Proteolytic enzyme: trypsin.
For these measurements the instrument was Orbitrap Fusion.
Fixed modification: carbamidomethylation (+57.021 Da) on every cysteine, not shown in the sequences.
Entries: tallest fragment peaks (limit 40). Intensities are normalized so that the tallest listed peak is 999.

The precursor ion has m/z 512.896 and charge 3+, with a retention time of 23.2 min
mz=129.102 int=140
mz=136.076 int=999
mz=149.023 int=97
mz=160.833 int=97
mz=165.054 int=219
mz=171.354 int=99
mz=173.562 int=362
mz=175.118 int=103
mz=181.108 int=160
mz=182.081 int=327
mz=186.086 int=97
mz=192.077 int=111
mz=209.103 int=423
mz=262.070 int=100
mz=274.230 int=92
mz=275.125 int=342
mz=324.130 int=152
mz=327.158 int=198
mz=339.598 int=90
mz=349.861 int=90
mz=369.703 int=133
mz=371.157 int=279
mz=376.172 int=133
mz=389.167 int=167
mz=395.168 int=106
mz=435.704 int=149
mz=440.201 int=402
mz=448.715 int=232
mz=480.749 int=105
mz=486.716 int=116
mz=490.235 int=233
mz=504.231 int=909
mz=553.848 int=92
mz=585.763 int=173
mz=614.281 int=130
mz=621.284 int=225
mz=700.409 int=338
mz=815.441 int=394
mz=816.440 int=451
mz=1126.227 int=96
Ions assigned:
  136.076 imm(Y)
  182.081 y1
  186.086 AN internal
  275.125 b2
  371.157 b3-H2O
  376.172 b6 2+
  389.167 b3
  440.201 b7 2+
  504.231 b8 2+
  585.763 b9 2+
  614.281 b5
  621.284 b10 2+
Potential peptides:
1) HHNPQHQQYANY, confident, 99%
Modified residues: none
Chemical formula: C67H89N23O20
Calculated monoisotopic mass: 1535.6654 Da
Neutral mass: 1535.666 Da